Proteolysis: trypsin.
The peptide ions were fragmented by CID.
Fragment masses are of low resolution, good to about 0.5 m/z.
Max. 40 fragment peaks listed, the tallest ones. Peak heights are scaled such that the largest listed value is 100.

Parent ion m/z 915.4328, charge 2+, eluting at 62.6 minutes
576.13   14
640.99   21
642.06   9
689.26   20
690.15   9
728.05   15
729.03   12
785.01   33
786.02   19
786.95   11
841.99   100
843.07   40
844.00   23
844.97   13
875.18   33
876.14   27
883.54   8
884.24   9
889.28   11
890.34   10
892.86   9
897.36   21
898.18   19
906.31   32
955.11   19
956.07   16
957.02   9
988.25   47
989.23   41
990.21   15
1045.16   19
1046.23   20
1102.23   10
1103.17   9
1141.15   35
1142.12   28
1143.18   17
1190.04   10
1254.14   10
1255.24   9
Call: VIAEYIWIGGSGM(ox)DM(ox)R
Certainty: probable
Modifications: oxidation on M13 and oxidation on M15 | Molecular formula: C80H124N20O25S2 | Monoisotopic mass: 1828.8488 Da | Error: +1.2 ppm | Intensity explained: 61% | Backbone bonds with an ion: 7 of 15 | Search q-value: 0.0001 | Residues the ladder does not order: V1-Y5, G12-R16
Ion assignments:
640.99: y(5)
728.05: y(6)
785.01: y(7)
841.99: y(8)
955.11: y(9)
1141.15: y(10)
576.13: b(5)
689.26: b(6)
875.18: b(7)
988.25: b(8)
1045.16: b(9)
1102.23: b(10)
906.31: parent-H2O^2
642.06: y(5) isotope
690.15: b(6) isotope
786.02: y(7) isotope
843.07: y(8) isotope
1142.12: y(10) isotope